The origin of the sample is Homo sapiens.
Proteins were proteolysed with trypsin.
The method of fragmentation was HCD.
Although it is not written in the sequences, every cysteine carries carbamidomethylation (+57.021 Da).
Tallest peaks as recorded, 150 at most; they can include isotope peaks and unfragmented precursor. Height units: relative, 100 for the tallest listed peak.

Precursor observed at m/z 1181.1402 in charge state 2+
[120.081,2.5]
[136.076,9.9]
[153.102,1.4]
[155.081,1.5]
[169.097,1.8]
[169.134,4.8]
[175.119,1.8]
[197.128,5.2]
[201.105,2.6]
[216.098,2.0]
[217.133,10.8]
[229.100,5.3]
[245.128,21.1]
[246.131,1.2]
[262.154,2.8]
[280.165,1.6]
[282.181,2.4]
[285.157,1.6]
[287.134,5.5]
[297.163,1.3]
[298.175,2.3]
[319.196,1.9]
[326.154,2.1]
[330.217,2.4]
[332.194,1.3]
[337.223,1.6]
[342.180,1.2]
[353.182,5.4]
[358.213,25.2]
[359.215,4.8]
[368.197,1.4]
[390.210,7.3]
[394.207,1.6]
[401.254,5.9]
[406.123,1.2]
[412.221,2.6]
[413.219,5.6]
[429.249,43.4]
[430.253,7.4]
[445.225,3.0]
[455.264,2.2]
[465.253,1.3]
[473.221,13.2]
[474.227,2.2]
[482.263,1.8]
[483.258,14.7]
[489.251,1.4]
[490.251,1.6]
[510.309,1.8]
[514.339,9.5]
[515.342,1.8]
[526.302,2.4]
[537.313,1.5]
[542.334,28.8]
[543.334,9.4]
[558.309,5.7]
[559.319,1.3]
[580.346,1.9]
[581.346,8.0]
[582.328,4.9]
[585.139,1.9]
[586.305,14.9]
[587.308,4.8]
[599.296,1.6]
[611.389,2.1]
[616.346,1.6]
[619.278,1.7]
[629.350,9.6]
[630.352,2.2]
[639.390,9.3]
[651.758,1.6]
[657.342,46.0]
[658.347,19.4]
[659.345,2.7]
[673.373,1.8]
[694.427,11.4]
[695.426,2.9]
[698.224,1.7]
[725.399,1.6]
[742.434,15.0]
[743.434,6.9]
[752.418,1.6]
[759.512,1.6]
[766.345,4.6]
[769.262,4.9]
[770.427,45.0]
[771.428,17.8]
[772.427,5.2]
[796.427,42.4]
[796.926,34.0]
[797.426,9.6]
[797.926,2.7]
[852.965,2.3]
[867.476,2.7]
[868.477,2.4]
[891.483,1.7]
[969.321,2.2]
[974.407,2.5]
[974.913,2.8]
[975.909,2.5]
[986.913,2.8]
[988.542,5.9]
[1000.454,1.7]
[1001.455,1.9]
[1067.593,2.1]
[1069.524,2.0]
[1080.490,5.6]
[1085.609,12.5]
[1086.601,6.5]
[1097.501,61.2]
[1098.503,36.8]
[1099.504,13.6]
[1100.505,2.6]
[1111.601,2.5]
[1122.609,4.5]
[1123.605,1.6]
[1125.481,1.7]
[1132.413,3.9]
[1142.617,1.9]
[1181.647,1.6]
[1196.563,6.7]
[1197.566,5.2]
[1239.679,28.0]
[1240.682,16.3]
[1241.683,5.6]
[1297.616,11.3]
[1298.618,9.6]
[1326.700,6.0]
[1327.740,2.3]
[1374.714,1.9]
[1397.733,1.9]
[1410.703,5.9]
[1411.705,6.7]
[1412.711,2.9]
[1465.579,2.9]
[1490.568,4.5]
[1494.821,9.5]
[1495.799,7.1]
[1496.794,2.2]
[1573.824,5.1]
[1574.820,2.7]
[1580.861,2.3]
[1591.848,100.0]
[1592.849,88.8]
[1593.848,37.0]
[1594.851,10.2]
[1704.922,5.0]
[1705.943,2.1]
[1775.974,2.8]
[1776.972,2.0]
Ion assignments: 319.196 -> y3, 482.263 -> y4, 891.483 -> y9, 988.542 -> y10, 1085.609 -> y11, 1142.617 -> y12, 1239.679 -> y13, 1326.700 -> y14, 1397.733 -> y15, 1494.821 -> y16, 1591.848 -> y17, 796.427 -> y17(2+), 1704.922 -> y18, 852.965 -> y18(2+), 1775.974 -> y19, 229.100 -> b2, 326.154 -> b3, 473.221 -> b4, 586.305 -> b5, 657.342 -> b6, 770.427 -> b7, 867.476 -> b8, 1122.609 -> b11, 1067.593 -> y11-18, 1573.824 -> y17-18, 752.418 -> b7-18, 201.105 -> a2, 445.225 -> a4, 558.309 -> a5, 629.350 -> a6, 742.434 -> a7, 155.081 -> int PG, 169.097 -> int PA, 217.133 -> int PF-28, 245.128 -> int PF, 282.181 -> int ALP, 332.194 -> int FLA, 353.182 -> int PPAS, 358.213 -> int PFL, 429.249 -> int PFLA, 489.251 -> int MPFL, 542.334 -> int PFLAL, 639.390 -> int PFLALP, 120.081 -> immonium F, 136.076 -> immonium Y, 246.131 -> int PF isotope, 359.215 -> int PFL isotope, 430.253 -> int PFLA isotope, 474.227 -> b4 isotope, 543.334 -> int PFLAL isotope, 587.308 -> b5 isotope, 630.352 -> a6 isotope, 658.347 -> b6 isotope, 659.345 -> b6 2nd isotope, 743.434 -> a7 isotope, 771.428 -> b7 isotope, 772.427 -> b7 2nd isotope, 796.926 -> y17(2+) isotope, 797.426 -> y17(2+) 2nd isotope, 797.926 -> y17(2+) 3rd isotope, 868.477 -> b8 isotope, 1123.605 -> b11 isotope, 1240.682 -> y13 isotope, 1241.683 -> y13 2nd isotope, 1574.820 -> y17-18 isotope, 1592.849 -> y17 isotope, 1593.848 -> y17 2nd isotope, 1594.851 -> y17 3rd isotope, 1776.972 -> y19 isotope
Proposed peptide: PMPFLALPPASPGPPPGLAAYTAK
Confidence in the match: 0.99
Not ruled out: nothing close
Modifications: none | Elemental formula: C113H173N25O28S | Calculated monoisotopic mass: 2360.2603 Da | Share of listed intensity explained: 69% | Bond coverage: 16 of 23 | From protein: Poly(rC)-binding protein 4 (PCBP4, P57723) | Residues: 362-385 | Protein's organism: Homo sapiens